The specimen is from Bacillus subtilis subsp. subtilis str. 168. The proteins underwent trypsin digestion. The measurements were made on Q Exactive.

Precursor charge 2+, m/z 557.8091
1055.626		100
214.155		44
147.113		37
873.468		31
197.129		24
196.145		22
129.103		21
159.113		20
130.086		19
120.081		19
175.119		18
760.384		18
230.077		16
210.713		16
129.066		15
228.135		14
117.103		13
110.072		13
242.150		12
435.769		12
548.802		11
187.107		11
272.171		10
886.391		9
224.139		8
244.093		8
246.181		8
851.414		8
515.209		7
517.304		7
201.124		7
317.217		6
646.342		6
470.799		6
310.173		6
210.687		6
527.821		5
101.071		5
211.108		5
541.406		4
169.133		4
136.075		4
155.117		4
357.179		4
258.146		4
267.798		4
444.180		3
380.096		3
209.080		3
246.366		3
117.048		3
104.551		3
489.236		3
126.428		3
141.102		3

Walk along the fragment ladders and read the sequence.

The precursor ion at m/z 557.8091 carries charge 2+, so its neutral mass is 1113.604 Da.

y ions: C-terminus first, starting mass water plus a proton (19.018):
y1 147.113: +128.095 = K
y2 246.181: +99.068 = V
y3 317.217: +71.036 = A
y5 517.304: +200.087 = a gap, perhaps A + E
y6 646.342: +129.038 = E
y7 760.384: +114.042 = N
y8 873.468: +113.084 = L/I
From the final y ion to the full peptide (MH+): 241.14 = a gap, perhaps L/I + Q

These singly charged ions give only part of the sequence: [241.14]LNE[200.087]AVK. Mass does not tell L from I, so L stands for either.

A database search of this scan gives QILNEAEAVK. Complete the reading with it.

241.14 Da is QI, whose residues add up to 241.143.
200.087 Da is AE, whose residues add up to 200.080.
Its calculated mass is 1113.603 Da, and the precursor gives 1113.604.

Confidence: 99%
Assigned peaks:
- 101.07: a1
- 129.10: y1-H2O
- 130.09: y1-NH3
- 147.11: y1
- 214.16: a2
- 224.14: b2-H2O
- 242.15: b2
- 246.18: y2
- 317.22: y3
- 357.18: LNE internal
- 517.30: y5
- 548.80: prec-H2O^2+
- 646.34: y6
- 760.38: y7
- 873.47: y8